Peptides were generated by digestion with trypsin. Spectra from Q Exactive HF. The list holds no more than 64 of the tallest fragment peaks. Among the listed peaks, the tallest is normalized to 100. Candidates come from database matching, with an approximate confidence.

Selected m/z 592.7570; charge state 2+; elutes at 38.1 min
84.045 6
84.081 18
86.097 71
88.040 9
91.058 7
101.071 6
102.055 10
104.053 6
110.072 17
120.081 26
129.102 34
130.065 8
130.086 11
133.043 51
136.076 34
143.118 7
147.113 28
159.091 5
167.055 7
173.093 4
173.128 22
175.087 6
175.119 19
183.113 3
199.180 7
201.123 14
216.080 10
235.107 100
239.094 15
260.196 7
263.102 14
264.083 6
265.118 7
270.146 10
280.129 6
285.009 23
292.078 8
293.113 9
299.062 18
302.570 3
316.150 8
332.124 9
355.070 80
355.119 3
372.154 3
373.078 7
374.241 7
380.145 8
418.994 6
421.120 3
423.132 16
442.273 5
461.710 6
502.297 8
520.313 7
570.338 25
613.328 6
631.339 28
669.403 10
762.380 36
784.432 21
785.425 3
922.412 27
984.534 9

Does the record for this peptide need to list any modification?
Yes, carbamidomethylation on C3.

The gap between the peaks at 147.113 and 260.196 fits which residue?
The spacing of 113.083 matches leucine or isoleucine (L/I), whose residue mass is 113.084.

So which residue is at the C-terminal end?
Lysine (K)

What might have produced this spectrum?
- DFC(cam)MEQNIK (high)

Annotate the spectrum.
E-H2O immonium 84.05; K-NH3 immonium 84.08; L/I immonium 86.10; a1 88.04; Q immonium 101.07; E immonium 102.06; M immonium 104.05; F immonium 120.08; y1-H2O 129.10; y1-NH3 130.09; C(cam) immonium 133.04; y1 147.11; a2 235.11; y2 260.20; b2 263.10; internal-C(cam)M-CO 264.08; internal-C(cam)M 292.08; y3 374.24; internal-C(cam)ME 421.12; b3 423.13; y7++ 461.71; y4 502.30; y5-H2O 613.33; y5 631.34; y6 762.38; y7 922.41